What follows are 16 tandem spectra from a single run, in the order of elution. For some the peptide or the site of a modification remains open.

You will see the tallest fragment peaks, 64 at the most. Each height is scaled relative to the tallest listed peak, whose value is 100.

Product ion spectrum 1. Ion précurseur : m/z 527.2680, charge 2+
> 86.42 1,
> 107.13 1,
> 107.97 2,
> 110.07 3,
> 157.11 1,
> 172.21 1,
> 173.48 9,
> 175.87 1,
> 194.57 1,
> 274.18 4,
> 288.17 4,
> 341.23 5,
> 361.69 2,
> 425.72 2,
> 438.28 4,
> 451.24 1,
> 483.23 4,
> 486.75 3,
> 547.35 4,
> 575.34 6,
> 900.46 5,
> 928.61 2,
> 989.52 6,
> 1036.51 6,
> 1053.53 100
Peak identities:
imm. H: 110.07
b5++: 288.17
b3: 341.23
b6++: 361.69
b7++: 425.72
b4: 438.28
a5: 547.35
b5: 575.34
precursor: 1053.53
Top candidate: RLAPHM(+15.99)QNA (high, 90%)
Elemental formula: C43H72N16O13S | Bonds covered: 5 of 8 | Source protein: LIM domain kinase 2 (LIMK2, P53671) | Location: 252-260

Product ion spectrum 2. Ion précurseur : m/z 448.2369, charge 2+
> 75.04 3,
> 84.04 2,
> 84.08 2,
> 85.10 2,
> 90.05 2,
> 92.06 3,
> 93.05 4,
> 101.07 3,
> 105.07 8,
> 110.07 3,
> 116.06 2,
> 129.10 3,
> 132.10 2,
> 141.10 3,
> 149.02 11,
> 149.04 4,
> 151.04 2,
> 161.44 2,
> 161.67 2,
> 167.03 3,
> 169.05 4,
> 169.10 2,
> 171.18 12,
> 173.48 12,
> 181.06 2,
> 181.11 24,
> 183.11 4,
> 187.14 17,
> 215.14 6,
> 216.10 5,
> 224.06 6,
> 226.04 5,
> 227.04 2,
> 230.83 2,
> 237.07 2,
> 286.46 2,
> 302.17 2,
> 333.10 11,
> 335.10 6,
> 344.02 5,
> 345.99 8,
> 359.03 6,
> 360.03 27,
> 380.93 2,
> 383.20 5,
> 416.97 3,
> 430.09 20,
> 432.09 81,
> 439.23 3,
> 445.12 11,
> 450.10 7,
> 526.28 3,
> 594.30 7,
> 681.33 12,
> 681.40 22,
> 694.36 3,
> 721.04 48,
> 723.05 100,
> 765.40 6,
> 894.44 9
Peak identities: -
Top candidate: no confident match

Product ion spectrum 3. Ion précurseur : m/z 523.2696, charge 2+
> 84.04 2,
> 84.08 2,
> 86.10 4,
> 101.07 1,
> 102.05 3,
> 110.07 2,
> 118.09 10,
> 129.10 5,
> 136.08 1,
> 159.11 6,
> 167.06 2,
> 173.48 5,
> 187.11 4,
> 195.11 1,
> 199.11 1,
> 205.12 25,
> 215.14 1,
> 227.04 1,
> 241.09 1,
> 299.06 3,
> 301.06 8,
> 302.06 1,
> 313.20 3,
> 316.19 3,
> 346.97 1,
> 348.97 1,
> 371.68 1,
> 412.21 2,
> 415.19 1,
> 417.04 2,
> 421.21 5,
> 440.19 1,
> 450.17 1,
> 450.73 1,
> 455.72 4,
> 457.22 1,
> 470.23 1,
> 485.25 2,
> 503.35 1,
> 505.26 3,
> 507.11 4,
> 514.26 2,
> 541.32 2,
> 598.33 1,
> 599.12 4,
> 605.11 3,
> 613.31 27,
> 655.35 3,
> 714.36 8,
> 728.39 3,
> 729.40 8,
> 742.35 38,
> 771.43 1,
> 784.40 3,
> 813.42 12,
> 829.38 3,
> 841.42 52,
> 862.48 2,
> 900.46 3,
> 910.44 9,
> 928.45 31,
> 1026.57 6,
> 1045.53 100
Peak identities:
imm. E-H2O: 84.04
imm. L/I: 86.10
imm. Q: 101.07
imm. E: 102.05
y1: 118.09
y2-H2O: 187.11
y2: 205.12
b8-H2O++: 412.21
b8++: 421.21
b9-H2O++: 455.72
b4: 485.25
precursor-H2O++: 514.26
b5: 598.33
b6: 655.35
b7: 784.40
a8: 813.42
b8: 841.42
a9: 900.46
b9-H2O: 910.44
b9: 928.45
precursor: 1045.53
Top candidate: RQAEIGEGSV (high, 95%)
Elemental formula: C42H72N14O17 | Bonds covered: 6 of 9 | Source protein: MAP kinase-activating death domain protein (MADD, Q8WXG6) | Location: 754-763

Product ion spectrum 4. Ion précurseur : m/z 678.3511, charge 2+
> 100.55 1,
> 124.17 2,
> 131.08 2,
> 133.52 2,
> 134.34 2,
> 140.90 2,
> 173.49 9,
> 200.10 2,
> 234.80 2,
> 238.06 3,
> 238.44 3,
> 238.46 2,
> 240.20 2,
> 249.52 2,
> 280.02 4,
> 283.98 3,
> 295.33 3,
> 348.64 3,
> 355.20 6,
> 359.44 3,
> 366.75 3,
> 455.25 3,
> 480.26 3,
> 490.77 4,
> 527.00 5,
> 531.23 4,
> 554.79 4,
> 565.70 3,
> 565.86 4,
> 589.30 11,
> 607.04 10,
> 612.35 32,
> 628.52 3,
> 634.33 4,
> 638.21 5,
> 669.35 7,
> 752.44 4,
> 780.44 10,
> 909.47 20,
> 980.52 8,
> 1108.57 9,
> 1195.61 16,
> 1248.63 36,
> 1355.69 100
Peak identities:
internal-AQ: 200.10
b6++: 355.20
b8++: 455.25
b9++: 490.77
b10++: 554.79
b11-H2O++: 589.30
b5: 612.35
precursor-H2O++: 669.35
a7: 752.44
b7: 780.44
b8: 909.47
b9: 980.52
b10: 1108.57
b11: 1195.61
b12-H2O: 1248.63
precursor: 1355.69
Top candidate: RVIENPAEAQSAA (high, 95%)
Elemental formula: C56H94N18O21 | Bonds covered: 7 of 12 | Source protein: Growth factor receptor-bound protein 10 (GRB10, Q13322) | Location: 443-455

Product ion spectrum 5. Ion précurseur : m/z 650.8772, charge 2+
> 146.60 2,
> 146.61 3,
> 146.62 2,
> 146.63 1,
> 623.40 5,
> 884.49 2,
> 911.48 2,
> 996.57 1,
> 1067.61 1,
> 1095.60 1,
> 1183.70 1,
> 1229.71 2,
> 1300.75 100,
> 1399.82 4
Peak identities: -
Top candidate: unassigned

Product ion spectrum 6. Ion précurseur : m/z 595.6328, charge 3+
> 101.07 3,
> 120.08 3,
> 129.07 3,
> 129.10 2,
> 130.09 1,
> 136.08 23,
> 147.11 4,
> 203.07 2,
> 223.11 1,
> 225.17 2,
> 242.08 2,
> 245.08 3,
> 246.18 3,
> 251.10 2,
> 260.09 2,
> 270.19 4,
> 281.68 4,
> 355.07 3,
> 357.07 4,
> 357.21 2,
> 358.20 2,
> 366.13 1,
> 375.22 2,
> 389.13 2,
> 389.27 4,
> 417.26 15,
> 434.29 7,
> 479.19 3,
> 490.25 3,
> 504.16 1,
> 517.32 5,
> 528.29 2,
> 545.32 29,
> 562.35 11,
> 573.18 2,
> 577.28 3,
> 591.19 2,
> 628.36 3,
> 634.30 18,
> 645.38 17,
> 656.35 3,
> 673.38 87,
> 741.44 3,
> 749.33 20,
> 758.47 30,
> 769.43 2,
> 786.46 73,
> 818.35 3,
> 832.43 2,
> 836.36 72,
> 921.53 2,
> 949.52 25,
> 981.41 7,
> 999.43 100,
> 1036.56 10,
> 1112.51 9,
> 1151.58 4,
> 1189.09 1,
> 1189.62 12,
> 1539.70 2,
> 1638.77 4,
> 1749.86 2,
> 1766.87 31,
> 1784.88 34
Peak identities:
imm. F: 120.08
y1-H2O: 129.10
y1-NH3: 130.09
imm. Y: 136.08
y1: 147.11
internal-SD: 203.07
internal-YS-CO: 223.11
internal-SDG-H2O: 242.08
internal-DE: 245.08
y2: 246.18
internal-YS: 251.10
internal-SDG: 260.09
b2: 270.19
y3-H2O: 357.21
y3-NH3: 358.20
internal-YSD: 366.13
y3: 375.22
internal-GSDE: 389.13
a3: 389.27
b3: 417.26
y4: 490.25
a4: 517.32
b4-NH3: 528.29
b4: 545.32
y5: 577.28
y6: 634.30
a5: 645.38
b5-NH3: 656.35
b5: 673.38
y7: 749.33
a6: 758.47
b6-NH3: 769.43
b6: 786.46
y8-H2O: 818.35
y8: 836.36
a7: 921.53
b7: 949.52
y9-H2O: 981.41
y9: 999.43
b8: 1036.56
y10: 1112.51
b9: 1151.58
b13: 1539.70
b14: 1638.77
precursor: 1784.88
Top candidate: RLFQQIYSDGSDEVK (very high, 99%)
Elemental formula: C78H121N21O27 | Bonds covered: 13 of 14 | Source protein: Protein SGT1 homolog (SUGT1, Q9Y2Z0) | Location: 311-325

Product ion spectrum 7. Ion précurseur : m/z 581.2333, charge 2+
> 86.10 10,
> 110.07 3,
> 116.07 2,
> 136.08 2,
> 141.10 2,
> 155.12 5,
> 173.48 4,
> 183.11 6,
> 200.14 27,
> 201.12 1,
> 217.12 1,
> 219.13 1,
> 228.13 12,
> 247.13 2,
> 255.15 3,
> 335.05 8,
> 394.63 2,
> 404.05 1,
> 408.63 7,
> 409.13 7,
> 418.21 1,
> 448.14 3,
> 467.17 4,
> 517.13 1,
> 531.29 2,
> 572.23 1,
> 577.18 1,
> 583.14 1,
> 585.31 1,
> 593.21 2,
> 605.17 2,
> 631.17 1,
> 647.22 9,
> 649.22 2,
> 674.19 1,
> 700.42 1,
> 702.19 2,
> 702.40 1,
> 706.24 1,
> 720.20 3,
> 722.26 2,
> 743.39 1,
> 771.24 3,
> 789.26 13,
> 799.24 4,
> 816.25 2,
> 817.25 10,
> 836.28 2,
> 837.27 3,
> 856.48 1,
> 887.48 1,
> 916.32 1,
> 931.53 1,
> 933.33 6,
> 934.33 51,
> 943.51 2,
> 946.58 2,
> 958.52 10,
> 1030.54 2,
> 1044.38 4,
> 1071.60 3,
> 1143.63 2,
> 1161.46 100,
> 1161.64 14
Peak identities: -
Top candidate: none found

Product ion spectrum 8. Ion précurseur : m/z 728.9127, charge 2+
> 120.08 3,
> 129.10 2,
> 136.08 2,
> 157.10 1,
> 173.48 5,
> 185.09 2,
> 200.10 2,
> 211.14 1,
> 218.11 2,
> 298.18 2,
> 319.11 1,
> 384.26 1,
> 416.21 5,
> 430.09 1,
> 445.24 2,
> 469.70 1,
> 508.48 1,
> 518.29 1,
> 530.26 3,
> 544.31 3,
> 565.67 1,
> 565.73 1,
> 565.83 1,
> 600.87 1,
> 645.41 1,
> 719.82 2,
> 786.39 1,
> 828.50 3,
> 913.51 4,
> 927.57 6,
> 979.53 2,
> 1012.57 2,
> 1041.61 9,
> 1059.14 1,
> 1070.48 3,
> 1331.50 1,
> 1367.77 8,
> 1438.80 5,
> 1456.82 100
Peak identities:
imm. F: 120.08
a2: 157.10
b2: 185.09
y2-H2O: 200.10
y2: 218.11
b3: 298.18
internal-VGKV: 384.26
y4: 416.21
b4: 445.24
y5: 530.26
b5: 544.31
b8: 828.50
y9: 913.51
b9: 927.57
y10: 1012.57
b10: 1041.61
b13: 1367.77
precursor: 1456.82
Top candidate: SPLFVGKVVNPTQA (very high, 99%)
Elemental formula: C67H109N17O19 | Bonds covered: 9 of 13 | Source protein: Alpha-1-antiproteinase (SERPINA1, P34955) | Location: 403-416

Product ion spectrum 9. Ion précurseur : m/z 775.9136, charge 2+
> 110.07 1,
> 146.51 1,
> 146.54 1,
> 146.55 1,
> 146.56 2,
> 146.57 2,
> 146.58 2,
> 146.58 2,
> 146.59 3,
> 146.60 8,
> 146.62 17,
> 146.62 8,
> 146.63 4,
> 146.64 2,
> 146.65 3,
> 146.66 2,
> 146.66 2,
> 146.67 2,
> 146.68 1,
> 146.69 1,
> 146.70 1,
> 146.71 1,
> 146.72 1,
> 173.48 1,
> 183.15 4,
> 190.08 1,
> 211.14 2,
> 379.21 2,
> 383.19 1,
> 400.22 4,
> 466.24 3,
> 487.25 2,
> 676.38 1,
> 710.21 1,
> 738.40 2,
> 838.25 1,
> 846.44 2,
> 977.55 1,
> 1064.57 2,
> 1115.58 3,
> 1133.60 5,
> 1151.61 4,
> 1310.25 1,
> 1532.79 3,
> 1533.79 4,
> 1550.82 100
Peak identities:
imm. H: 110.07
y2: 190.08
b3: 379.21
y4-NH3: 383.19
y4: 400.22
b4: 466.24
y5: 487.25
b6: 676.38
b14++: 738.40
b8-H2O: 846.44
b9: 977.55
b10: 1064.57
b11-H2O: 1133.60
b11: 1151.61
precursor: 1550.82
Top candidate: QLHSPISTLSSPING (high, 90%)
Elemental formula: C67H111N19O23 | Bonds covered: 8 of 14 | Source protein: Retinoic acid receptor RXR-alpha (RXRA, P19793) | Location: 46-60

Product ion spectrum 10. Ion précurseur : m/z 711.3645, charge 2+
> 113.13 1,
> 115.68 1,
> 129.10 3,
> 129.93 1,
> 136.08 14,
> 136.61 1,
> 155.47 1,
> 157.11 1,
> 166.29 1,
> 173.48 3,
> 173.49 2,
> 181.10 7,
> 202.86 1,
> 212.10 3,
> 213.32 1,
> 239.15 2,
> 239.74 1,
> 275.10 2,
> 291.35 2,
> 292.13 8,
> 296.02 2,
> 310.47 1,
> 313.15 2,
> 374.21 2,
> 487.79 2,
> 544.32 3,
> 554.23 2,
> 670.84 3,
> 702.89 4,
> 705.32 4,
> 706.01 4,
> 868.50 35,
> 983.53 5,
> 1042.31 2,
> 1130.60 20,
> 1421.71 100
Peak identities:
imm. Y: 136.08
b2-NH3: 275.10
b2: 292.13
y3: 374.21
y5: 544.32
b4: 554.23
y8: 868.50
y9: 983.53
y10: 1130.60
precursor: 1421.71
Top candidate: YQFDPNLGIRQA (high, 90%)
Elemental formula: C64H96N18O19 | Bonds covered: 5 of 11 | Source protein: Proteasome adapter and scaffold protein ECM29 (ECPAS, Q5VYK3) | Location: 1130-1141

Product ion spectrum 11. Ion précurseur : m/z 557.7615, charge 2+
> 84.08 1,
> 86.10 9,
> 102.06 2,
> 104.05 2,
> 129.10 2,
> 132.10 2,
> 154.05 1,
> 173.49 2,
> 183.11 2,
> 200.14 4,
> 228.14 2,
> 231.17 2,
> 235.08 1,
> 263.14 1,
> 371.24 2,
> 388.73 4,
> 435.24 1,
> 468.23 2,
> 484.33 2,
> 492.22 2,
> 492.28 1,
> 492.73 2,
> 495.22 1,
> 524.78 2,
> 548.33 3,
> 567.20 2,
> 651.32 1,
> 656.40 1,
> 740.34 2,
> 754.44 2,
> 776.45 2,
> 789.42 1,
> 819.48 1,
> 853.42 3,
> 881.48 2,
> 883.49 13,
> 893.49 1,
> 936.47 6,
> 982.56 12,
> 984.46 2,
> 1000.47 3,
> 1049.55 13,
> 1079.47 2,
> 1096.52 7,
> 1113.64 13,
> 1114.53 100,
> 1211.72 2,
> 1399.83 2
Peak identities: -
Top candidate: no confident match

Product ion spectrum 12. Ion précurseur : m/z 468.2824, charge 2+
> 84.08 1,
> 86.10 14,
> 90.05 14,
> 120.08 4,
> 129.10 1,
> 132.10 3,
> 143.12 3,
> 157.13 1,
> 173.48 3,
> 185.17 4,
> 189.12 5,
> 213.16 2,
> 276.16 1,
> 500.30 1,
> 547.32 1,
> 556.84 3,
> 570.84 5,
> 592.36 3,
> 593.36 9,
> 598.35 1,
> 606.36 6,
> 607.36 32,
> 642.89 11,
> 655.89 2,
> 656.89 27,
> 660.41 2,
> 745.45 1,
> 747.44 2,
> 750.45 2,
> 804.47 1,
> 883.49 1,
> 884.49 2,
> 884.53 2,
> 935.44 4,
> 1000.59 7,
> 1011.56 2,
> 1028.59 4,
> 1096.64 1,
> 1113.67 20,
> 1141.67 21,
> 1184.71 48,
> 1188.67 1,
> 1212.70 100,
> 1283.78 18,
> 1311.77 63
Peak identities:
imm. K-NH3: 84.08
imm. L/I: 86.10
imm. F: 120.08
y1: 132.10
y2: 189.12
y3: 276.16
b5: 547.32
b6: 660.41
b7: 747.44
b8: 804.47
Top candidate: SAIFKISGL (moderate, 65%) / none of these (very low, 35%)

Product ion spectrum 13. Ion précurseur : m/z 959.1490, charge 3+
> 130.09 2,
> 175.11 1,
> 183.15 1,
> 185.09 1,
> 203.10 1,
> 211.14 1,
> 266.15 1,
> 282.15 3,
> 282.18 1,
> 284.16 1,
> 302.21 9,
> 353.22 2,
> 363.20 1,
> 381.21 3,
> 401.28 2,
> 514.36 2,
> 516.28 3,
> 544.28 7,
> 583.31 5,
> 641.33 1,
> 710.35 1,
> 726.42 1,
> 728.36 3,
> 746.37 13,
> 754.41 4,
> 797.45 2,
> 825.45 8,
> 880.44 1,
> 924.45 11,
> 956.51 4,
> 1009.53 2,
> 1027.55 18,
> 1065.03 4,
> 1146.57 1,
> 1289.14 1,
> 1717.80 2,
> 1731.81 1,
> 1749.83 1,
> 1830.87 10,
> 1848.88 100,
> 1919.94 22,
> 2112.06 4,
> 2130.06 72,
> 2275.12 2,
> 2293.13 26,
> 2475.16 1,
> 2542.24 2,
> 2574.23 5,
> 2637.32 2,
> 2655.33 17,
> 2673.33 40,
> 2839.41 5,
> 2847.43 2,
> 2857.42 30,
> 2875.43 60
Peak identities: -
Top candidate: no peptide assigned

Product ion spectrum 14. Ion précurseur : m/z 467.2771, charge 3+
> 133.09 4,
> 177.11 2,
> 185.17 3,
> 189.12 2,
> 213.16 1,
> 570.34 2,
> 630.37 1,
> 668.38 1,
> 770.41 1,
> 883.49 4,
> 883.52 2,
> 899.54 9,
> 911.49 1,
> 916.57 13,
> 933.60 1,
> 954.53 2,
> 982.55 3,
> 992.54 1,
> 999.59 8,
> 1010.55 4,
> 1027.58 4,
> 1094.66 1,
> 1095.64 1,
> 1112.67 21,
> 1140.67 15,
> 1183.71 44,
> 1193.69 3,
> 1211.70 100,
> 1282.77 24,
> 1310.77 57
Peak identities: -
Top candidate: unidentified

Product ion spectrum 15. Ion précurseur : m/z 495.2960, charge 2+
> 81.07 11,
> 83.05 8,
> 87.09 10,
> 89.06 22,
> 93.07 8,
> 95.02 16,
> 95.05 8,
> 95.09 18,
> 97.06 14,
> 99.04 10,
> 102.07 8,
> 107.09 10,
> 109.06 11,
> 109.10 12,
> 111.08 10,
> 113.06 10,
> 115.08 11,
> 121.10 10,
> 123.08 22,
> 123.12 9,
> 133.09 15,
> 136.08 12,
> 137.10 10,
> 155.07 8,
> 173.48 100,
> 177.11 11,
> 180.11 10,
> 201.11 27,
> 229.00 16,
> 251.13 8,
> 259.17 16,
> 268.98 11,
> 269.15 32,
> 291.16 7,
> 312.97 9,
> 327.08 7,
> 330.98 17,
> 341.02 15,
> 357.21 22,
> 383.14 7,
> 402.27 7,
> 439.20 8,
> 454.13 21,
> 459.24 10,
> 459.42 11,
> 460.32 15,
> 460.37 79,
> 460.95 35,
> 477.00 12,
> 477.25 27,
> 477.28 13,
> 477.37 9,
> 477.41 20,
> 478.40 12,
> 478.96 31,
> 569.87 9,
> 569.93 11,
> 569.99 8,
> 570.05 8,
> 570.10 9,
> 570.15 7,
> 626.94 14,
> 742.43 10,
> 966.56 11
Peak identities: -
Top candidate: unknown

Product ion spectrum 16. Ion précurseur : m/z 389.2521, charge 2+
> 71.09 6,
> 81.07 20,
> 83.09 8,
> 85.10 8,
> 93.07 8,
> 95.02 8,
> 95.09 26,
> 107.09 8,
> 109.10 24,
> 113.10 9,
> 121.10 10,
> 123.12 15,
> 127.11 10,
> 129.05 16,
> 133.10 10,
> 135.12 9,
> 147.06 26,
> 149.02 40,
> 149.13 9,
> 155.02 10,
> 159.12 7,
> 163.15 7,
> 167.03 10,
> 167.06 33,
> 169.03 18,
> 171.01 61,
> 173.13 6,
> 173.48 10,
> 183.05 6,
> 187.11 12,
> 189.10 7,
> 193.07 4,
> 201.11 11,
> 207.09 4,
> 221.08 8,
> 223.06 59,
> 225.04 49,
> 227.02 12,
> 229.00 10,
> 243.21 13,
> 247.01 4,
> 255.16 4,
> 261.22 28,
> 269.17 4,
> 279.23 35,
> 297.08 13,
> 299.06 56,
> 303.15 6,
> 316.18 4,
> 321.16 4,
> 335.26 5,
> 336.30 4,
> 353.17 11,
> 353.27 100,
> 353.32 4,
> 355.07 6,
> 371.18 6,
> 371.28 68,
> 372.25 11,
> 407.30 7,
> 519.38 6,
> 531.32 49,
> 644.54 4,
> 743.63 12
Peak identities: -
Top candidate: no confident match

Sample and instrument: Sample organism: Homo sapiens. The peptides were analyzed without enzymatic digestion. Instrument | Orbitrap Fusion.